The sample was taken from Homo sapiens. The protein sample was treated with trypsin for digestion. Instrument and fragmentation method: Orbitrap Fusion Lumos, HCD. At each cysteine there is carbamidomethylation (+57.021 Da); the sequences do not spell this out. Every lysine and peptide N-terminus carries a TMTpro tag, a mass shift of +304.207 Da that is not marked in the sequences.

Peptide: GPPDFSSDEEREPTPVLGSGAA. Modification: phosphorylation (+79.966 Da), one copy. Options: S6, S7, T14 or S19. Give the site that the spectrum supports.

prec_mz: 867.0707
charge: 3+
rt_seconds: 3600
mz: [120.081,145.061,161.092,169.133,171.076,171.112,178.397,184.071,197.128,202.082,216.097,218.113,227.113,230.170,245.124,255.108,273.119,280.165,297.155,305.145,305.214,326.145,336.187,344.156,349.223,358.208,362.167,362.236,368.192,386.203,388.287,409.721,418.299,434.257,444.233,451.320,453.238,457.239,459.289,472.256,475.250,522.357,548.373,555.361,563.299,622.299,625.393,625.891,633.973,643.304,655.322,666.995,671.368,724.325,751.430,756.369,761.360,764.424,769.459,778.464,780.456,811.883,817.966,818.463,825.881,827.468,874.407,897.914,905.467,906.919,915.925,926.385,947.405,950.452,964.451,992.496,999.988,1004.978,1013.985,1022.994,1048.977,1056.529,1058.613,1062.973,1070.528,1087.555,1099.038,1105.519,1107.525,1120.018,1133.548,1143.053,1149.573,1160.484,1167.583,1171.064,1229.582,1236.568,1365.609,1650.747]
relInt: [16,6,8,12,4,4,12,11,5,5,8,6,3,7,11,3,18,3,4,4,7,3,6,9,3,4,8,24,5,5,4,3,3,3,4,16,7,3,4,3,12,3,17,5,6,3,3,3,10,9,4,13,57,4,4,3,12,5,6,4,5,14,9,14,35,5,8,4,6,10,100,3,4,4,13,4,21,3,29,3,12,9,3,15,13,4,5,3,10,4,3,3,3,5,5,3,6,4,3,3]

Modified at T14: GPPDFSSDEEREPT[+79.9663]PVLGSGAA. Placement on T14 fits y5 at 362.167, y6 at 475.250 and b16++ at 1062.973; placement on S19 does not. When tested against b11++ at 761.360, b12++ at 825.881 and b8 at 1107.525, the placement at T14 holds and the placement at S7 does not. The evidence from b11++ at 761.360, b12++ at 825.881 and b8 at 1107.525 fits T14 and not S6.

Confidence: high, 90%
Other candidates: GPPDFSSDEEREPPT[+79.9663]VLGSGAA, very low, 5%
Ions assigned for the leading candidate: 161.09 [y2 +AA]; 218.11 [y3 +G]; 305.15 [y4 +S]; 362.17 [y5 +G]; 475.25 [y6 +L]; 362.24 [b1 +G]; 459.29 [b2 +P]; 671.37 [b4 +PD]; 905.47 [b6 +FS]; 992.50 [b7 +S]; 1107.53 [b8 +D]; 1236.57 [b9 +E]; 1365.61 [b10 +E]; 761.36 [b11++ +R]; 1650.75 [b12 +E]; 825.88 [b12++]; 874.41 [b13++ +P]; 1062.97 [b16++ +T[+79.9663]PV]; 344.16 [y5-H2O]; 457.24 [y6-H2O]; 915.93 [b14-H3PO4++]; 964.45 [b15-H3PO4++]; 1013.99 [b16-H3PO4++]; 1070.53 [b17-H3PO4++]; 1099.04 [b18-H3PO4++]; 1171.06 [b20-H3PO4++]; 145.06 [int. GS]; 169.13 [int. PV-CO]; 171.11 [int. LG]; 184.07 [int. GSG-H2O]; 197.13 [int. PV]; 202.08 [int. GSG]; 216.10 [int. SGA]; 273.12 [int. GSGA]; 120.08 [imm(F)]; 305.21 [tag ion]